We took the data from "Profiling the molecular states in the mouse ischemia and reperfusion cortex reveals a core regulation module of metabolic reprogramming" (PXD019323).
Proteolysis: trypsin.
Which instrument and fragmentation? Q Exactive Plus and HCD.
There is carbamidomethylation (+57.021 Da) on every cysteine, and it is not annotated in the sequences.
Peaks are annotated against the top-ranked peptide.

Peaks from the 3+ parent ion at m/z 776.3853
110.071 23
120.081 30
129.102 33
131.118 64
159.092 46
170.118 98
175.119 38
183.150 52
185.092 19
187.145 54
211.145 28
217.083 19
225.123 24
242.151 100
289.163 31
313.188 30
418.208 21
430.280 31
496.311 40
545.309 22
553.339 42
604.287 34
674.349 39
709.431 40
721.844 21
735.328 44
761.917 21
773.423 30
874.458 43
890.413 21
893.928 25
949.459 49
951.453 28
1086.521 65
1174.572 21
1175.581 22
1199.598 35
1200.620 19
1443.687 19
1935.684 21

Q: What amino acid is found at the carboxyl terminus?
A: R, that is, arginine.

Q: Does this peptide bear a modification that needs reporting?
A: Yes, namely hydroxyisobutyrylation on K13.

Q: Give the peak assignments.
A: 175.119 (y1); 289.163 (y2); 418.208 (y3); 604.287 (y4); 735.328 (y5); 949.459 (y6); 1086.521 (y7); 1199.598 (y8); 721.844 (y10(2+)); 893.928 (y13(2+)); 242.151 (b2); 313.188 (b3); 225.123 (b2-17); 217.083 (int(DT)); 110.071 (immonium H); 159.092 (immonium W)

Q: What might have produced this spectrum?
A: LQALDTGWNELHK[hydroxyisobutyryl]MWENR
Conf.: 90%

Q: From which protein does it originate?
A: Spectrin beta chain, non-erythrocytic 1 (Sptbn1, Q62261), residues 1144 to 1161.

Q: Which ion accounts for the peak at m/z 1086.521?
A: At m/z 1086.521 the ion is y7, which denotes the last 7 residues (HKMWENR), charge 1+.

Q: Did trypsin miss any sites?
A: Missed cleavages: none.